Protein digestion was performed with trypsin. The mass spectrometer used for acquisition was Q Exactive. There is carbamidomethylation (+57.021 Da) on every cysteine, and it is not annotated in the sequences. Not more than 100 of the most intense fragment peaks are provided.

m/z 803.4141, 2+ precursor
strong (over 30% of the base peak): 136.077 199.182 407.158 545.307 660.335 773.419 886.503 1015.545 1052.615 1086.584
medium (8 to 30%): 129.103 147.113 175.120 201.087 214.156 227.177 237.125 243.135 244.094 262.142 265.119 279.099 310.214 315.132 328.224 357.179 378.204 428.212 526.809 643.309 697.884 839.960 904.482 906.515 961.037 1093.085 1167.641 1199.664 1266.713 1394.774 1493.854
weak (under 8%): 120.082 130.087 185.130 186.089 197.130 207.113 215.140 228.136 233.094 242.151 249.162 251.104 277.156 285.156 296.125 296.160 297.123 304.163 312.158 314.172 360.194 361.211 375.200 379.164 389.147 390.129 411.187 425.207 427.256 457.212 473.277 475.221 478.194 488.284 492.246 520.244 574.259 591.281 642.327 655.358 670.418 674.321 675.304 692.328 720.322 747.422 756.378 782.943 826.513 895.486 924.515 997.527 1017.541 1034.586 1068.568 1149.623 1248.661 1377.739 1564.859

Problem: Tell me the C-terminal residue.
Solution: Residue: arginine (R).

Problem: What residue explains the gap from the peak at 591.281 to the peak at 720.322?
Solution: The observed gap, 129.041, agrees with the residue mass of glutamate (E), 129.043.

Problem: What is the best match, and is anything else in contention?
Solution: YDQIAELLN(deam)GIAER
ID confidence: 99%

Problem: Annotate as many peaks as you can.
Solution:
| m/z | ion |
|---|---|
| 175.12 | y1 |
| 304.16 | y2 |
| 375.20 | y3 |
| 488.28 | y4 |
| 545.31 | y5 |
| 660.34 | y6 |
| 773.42 | y7 |
| 886.50 | y8 |
| 1015.55 | y9 |
| 1086.58 | y10 |
| 1199.66 | y11 |
| 279.10 | b2 |
| 407.16 | b3 |
| 520.24 | b4 |
| 591.28 | b5 |
| 720.32 | b6 |
| 642.33 | y6-H2O |
| 643.31 | y6-NH3 |
| 378.20 | y7-H2O^2 |
| 997.53 | y9-H2O |
| 1068.57 | y10-H2O |
| 655.36 | y12-H2O^2 |
| 389.15 | b3-H2O |
| 390.13 | b3-NH3 |
| 574.26 | b5-NH3 |
| 251.10 | a2 |
| 379.16 | a3 |
| 492.25 | a4 |
| 692.33 | a6 |
| 185.13 | internal IA |
| 199.18 | internal LL-CO |
| 201.09 | internal AE |
| 214.16 | internal QI-CO |
| 215.14 | internal EL-CO |
| 227.18 | internal LL |
| 242.15 | internal QI |
| 243.14 | internal EL |
| 244.09 | internal DQ |
| 296.16 | internal IAE-H2O |
| 314.17 | internal IAE |
| 357.18 | internal DQI |
| 427.26 | internal IAEL |
| 136.08 | imm(Y) |

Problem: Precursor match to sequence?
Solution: A theoretical m/z of 803.4096 puts the error at +5.6 ppm.

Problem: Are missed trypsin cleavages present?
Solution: Zero missed sites.

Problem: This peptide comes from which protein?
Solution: Glutamate--cysteine ligase, chloroplastic (GSH1, P46309), residues 129 to 142 (other genes whose proteins hold it: 3).

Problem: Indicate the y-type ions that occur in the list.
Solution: y1, y2, y3, y4, y5, y6, y7, y8, y9, y10 and y11.